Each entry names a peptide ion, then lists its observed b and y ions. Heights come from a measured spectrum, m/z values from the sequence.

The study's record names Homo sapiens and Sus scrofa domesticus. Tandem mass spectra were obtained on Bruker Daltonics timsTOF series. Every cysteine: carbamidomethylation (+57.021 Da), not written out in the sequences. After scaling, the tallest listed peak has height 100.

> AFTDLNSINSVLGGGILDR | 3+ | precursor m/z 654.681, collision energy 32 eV
#1 (573.336,53) <y5>
#2 (630.357,82) <y6>
#3 (650.865,98) <y13 2+>
#4 (662.314,100) <b6>
#5 (687.378,19) <y7>
#6 (800.462,73) <y8>
#7 (986.563,21) <y10>
#8 (1063.505,19) <b10>

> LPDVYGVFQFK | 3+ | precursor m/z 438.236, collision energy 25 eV
#1 (294.181,88) <y2>
#2 (326.171,15) <b3>
#3 (422.240,34) <y3>
#4 (425.239,46) <b4>
#5 (569.308,100) <y4>
#6 (588.303,41) <b5>
#7 (600.308,46) <y10 2+>
#8 (645.324,34) <b6>
#9 (668.377,43) <y5>
#10 (725.398,35) <y6>
#11 (888.461,24) <y7>
#12 (987.530,35) <y8>

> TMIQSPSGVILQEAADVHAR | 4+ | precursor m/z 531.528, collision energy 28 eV
#1 (383.215,100) <y3>
#2 (434.717,85) <y8 2+>
#3 (482.283,66) <y4>
#4 (498.746,40) <y9 2+>
#5 (555.289,66) <y10 2+>
#6 (561.270,20) <b5>
#7 (597.310,32) <y5>
#8 (611.831,56) <y11 2+>
#9 (668.347,39) <y6>
#10 (739.385,35) <y7>
#11 (802.376,40) <b8>
#12 (868.427,44) <y8>
#13 (901.445,31) <b9>
#14 (1109.570,42) <y10>

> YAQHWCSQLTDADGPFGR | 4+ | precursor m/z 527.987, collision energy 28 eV
#1 (379.209,38) <y3>
#2 (467.187,74) <b7 2+>
#3 (476.262,66) <y4>
#4 (500.225,38) <b4>
#5 (531.217,100) <b8 2+>
#6 (533.283,33) <y5>
#7 (587.759,61) <b9 2+>
#8 (638.282,47) <b10 2+>
#9 (648.310,44) <y6>
#10 (686.305,38) <b5>
#11 (719.347,24) <y7>
#12 (834.374,21) <y8>
#13 (846.335,46) <b6>
#14 (933.367,47) <b7>
#15 (935.422,23) <y9>
#16 (1061.426,38) <b8>
#17 (1174.510,36) <b9>

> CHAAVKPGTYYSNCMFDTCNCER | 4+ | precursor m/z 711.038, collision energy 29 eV
#1 (304.162,87) <y2>
#2 (369.134,76) <b3>
#3 (420.160,66) <y6 2+>
#4 (440.171,55) <b4>
#5 (464.192,55) <y3>
#6 (477.674,72) <y7 2+>
#7 (543.263,94) <b10 2+>
#8 (578.235,100) <y4>
#9 (725.333,83) <b13 2+>
#10 (738.266,62) <y5>
#11 (805.348,76) <b14 2+>
#12 (839.313,82) <y6>
#13 (870.868,94) <b15 2+>
#14 (954.340,38) <y7>
#15 (1001.916,44) <b17 2+>
#16 (1101.409,62) <y8>

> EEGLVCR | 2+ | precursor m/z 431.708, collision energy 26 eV
#1 (259.092,6) <b2>
#2 (316.114,4) <b3>
#3 (335.150,37) <y2>
#4 (434.218,96) <y3>
#5 (528.266,4) <b5>
#6 (547.302,30) <y4>
#7 (604.324,100) <y5>
#8 (733.366,19) <y6>

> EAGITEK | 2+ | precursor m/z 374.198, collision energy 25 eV
#1 (276.155,11) <y2>
#2 (377.203,50) <y3>
#3 (472.240,15) <b5>
#4 (490.287,24) <y4>
#5 (547.309,100) <y5>
#6 (618.346,16) <y6>